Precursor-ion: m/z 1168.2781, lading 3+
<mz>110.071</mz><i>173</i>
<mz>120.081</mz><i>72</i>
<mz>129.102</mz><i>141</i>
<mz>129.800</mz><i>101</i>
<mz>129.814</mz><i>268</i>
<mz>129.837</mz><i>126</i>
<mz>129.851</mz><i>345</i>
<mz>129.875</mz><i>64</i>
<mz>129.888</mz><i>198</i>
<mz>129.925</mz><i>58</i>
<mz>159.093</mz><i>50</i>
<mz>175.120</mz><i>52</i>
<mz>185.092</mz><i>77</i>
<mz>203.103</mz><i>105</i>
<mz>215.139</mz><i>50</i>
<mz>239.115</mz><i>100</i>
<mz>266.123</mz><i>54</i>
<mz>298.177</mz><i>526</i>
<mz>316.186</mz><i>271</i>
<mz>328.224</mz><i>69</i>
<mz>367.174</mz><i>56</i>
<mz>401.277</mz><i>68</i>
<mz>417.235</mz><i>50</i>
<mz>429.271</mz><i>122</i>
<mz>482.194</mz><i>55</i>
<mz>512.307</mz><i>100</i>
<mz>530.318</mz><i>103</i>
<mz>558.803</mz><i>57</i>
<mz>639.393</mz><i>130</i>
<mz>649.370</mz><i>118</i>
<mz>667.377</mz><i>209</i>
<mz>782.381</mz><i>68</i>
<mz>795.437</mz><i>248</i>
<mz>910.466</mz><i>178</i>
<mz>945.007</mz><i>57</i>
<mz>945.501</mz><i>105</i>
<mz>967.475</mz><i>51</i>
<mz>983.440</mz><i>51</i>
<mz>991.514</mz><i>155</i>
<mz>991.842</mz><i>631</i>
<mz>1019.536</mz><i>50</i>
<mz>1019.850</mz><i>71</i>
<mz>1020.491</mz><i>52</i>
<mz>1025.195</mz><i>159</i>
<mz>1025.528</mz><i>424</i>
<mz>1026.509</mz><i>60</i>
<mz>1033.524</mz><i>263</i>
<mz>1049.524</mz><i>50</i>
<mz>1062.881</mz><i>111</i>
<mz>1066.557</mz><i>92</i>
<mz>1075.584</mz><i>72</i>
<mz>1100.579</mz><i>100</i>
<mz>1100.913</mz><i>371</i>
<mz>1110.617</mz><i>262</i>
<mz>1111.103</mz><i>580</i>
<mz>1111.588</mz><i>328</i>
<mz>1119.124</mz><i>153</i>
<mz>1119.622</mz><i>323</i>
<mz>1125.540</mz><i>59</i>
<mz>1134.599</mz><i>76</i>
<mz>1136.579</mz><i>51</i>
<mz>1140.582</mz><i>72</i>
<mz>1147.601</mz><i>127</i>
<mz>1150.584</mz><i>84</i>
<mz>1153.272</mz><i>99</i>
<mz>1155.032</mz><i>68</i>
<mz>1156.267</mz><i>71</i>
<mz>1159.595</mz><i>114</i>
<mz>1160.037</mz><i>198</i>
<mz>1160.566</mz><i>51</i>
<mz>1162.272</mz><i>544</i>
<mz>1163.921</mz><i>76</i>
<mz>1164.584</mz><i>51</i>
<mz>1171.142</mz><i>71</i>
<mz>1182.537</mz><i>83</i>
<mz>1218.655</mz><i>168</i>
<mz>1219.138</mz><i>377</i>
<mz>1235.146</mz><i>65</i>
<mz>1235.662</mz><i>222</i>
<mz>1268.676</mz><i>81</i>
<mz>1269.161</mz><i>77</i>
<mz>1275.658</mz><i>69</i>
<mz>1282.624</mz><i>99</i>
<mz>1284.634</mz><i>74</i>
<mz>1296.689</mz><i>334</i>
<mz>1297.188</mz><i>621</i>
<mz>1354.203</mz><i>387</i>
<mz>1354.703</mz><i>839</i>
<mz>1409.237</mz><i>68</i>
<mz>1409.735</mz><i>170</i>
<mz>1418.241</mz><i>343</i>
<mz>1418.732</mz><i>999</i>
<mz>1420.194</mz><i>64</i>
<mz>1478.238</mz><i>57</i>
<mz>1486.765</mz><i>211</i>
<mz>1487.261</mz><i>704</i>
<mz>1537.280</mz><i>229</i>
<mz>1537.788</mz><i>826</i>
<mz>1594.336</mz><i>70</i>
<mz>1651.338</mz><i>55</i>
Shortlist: not identified
Precursor neutral mass: 3501.812 Da

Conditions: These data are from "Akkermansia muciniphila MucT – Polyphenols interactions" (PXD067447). This one is from Akkermansia muciniphila ATCC BAA-835. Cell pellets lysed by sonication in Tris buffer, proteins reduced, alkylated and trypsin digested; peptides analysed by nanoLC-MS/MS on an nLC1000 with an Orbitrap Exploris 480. Experimental condition: strain: MucT (ATCC BAA-835); material: cells; medium: basal medium; treatment: vehicle control; time: 21 h. The protease used was trypsin. Note that the data were acquired on Orbitrap Exploris 480 with HCD fragmentation.